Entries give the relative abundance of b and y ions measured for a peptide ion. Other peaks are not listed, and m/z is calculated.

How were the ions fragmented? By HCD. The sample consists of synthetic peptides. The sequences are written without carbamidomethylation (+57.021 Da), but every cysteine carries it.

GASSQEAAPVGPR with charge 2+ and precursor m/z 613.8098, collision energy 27
129.066 9 b2
175.119 3 y1
216.098 16 b3
272.172 4 y2
303.130 8 b4
329.193 22 y3
428.262 2 y4
431.188 10 b5
462.749 11 y9 2+
506.265 11 y10 2+
525.314 100 y5
549.781 8 y11 2+
560.231 13 b6
596.352 56 y6
631.268 10 b7
667.389 74 y7
702.305 16 b8
796.431 74 y8
898.427 5 b10
924.490 23 y9
1011.522 8 y10
1098.554 4 y11

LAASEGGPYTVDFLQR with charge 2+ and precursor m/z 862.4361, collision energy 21
175.119 21 y1
185.128 23 b2
256.166 19 b3
303.178 23 y2
343.198 18 b4
416.262 21 y3
472.240 35 b5
529.262 17 b6
563.330 29 y4
586.283 33 b7
626.820 6 y11 2+
678.357 65 y5
734.857 62 y13 2+
770.376 84 y14 2+
777.425 38 y6
805.894 20 y15 2+
846.399 15 b9
878.473 43 y7
947.447 12 b10
1046.515 14 b11
1138.589 83 y9
1161.542 8 b12
1195.611 59 y10
1252.632 100 y11
1381.675 27 y12
1421.695 8 b14
1468.707 14 y13
1539.744 8 y14

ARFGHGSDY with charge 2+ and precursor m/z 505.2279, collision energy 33
182.081 20 y1
228.146 6 b2
285.151 34 b5 2+
297.108 16 y2
313.662 40 b6 2+
357.178 29 b7 2+
375.214 2 b3
384.140 2 y3
414.691 100 b8 2+
432.235 12 b4
441.162 1 y4
569.294 31 b5
578.221 4 y5
626.316 11 b6
635.242 1 y6
713.348 6 b7
782.310 3 y7
828.375 16 b8

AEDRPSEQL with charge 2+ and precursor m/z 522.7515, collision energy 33
132.102 26 y1
201.087 32 b2
260.160 5 y2
285.138 1 b5 2+
316.114 3 b3
393.175 11 b7 2+
422.712 2 y7 2+
457.204 8 b8 2+
472.215 22 b4
569.268 3 b5
573.288 4 y5
656.300 16 b6
729.389 6 y6
785.342 100 b7
844.416 37 y7
913.401 49 b8
973.458 6 y8

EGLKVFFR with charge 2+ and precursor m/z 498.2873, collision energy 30
175.119 17 y1
187.071 16 b2
300.155 4 b3
322.187 11 y2
348.713 24 y5 2+
405.255 8 y6 2+
428.250 2 b4
433.766 34 y7 2+
469.256 79 y3
527.319 6 b5
568.324 100 y4
674.387 1 b6
696.419 46 y5
809.503 5 y6
821.456 1 b7
866.525 3 y7

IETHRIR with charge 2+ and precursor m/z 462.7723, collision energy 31
175.119 65 y1
243.134 12 b2
288.203 13 y2
291.185 13 y4 2+
341.709 100 y5 2+
406.230 36 y6 2+
637.342 36 b5
750.426 15 b6

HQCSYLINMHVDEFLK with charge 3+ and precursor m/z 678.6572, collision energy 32
147.113 100 y1
260.197 37 y2
266.125 73 b2
326.171 6 y5 2+
338.629 4 b5 2+
395.171 8 b6 2+
407.265 18 y3
426.155 6 b3
444.235 37 y7 2+
451.713 9 b7 2+
508.735 6 b8 2+
509.755 10 y8 2+
513.187 19 b4
536.308 24 y4
566.776 17 y9 2+
574.255 6 b9 2+
623.318 16 y10 2+
642.784 23 b10 2+
651.335 41 y5
676.251 59 b5
679.860 7 y11 2+
692.318 14 b11 2+
749.832 32 b12 2+
750.403 40 y6
789.335 91 b6
804.908 8 y13 2+
814.353 71 b13 2+
884.923 14 y14 2+
887.462 57 y7
887.887 30 b14 2+
902.419 31 b7
944.429 6 b15 2+
948.953 6 y15 2+
1016.462 32 b8
1018.503 28 y8
1132.546 49 y9
1147.502 28 b9
1245.630 14 y10
1358.714 9 y11

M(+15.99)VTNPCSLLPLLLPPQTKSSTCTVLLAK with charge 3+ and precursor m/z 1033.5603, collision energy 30
147.113 2 y1
218.150 5 y2
247.111 44 b2
331.234 5 y3
348.159 18 b3
444.318 6 y4
462.202 21 b4
559.254 3 b5
767.419 4 y14 2+
815.945 100 y15 2+
872.487 10 y16 2+
992.544 4 y9
1032.485 13 b9
1079.577 6 y10
1090.640 14 y20 2+
1190.698 6 y22 2+
1319.240 37 y24 2+
1376.261 7 y25 2+
1426.785 16 y26 2+
1533.830 6 y14
1630.883 40 y15

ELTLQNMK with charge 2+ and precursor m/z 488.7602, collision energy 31
147.113 15 y1
243.134 15 b2
278.153 12 y2
317.173 7 y5 2+
344.182 2 b3
367.697 8 y6 2+
392.196 40 y3
520.255 72 y4
633.339 59 y5
734.387 100 y6
847.471 4 y7